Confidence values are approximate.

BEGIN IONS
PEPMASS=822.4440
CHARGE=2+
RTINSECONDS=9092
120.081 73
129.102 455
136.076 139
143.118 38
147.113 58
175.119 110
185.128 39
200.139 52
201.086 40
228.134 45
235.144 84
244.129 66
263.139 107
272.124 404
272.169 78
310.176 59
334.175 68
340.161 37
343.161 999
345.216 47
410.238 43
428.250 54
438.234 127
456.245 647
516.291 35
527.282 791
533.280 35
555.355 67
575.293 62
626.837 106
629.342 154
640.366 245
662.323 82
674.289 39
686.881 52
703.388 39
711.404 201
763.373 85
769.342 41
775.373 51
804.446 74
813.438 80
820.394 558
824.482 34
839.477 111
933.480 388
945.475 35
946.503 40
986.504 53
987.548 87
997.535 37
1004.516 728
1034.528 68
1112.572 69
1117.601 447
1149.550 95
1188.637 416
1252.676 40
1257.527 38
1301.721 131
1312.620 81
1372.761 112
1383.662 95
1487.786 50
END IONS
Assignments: y(1) (147.113) | y(2) (310.176) | y(4) (438.234) | y(5) (575.293) | y(6) (662.323) | y(7) (763.373) | y(8) (820.394) | y(9) (933.480) | y(10) (1004.516) | y(11) (1117.601) | y(12) (1188.637) | y(13) (1301.721) | y(14) (1372.761) | y(14)++ (686.881) | y(15) (1487.786) | b(2) (272.124) | b(3) (343.161) | b(4) (456.245) | b(5) (527.282) | b(6) (640.366) | b(7) (711.404) | b(8) (824.482) | y(10)-H2O (986.504) | a(1) (129.102) | a(2) (244.129) | a(4) (428.250) | precursor-H2O++ (813.438) | internal AL (185.128) | imm(Y) (136.076)
Suggested sequence: (cam)-VDALAIAIGTSHGAYK - fairly high
Theoretical neutral mass: 1642.8679 Da | Share of listed intensity explained: 77% | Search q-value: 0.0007 | Measured neutral mass: 1642.873 Da | Order taken from the database: G13-A14

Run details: Digestion was done with trypsin. Fragment spectra were generated by HCD and measured on Q Exactive.